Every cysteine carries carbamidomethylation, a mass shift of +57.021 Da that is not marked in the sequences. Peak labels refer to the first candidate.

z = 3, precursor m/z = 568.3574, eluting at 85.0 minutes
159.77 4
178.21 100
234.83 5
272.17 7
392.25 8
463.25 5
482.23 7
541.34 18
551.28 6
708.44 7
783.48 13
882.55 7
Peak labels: 272.17 is y2 | 392.25 is y6^2 | 541.34 is y5 | 708.44 is b7 | 783.48 is y6 | 882.55 is y7
Peptide matches:
#1 LPLSPSLLVK[+114.0429]GIVPR - 90%
Modifications: a diglycine remnant of ubiquitin on K10
Elemental formula: C79H139N21O20
Calculated mass: 1702.0505 Da
Precursor error: -0.1 ppm
Cleavages seen: 5 of 14
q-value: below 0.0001
Protein's organism: Homo sapiens
Neutral mass: 1702.050 Da
Stretches of unproven order: L1-L7, G11-V13, P14-R15

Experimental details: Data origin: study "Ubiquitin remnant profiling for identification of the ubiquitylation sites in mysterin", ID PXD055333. The sample was taken from Homo sapiens. The sample: strain: HEK293T; material: cells; genotype: mysterin RING finger mutant (H4014N) overexpression; extract: K-ε-GG ubiquitin remnant peptide enrichment. Digestion was done with trypsin. Mass spectrometer Orbitrap Fusion Lumos, fragmentation HCD.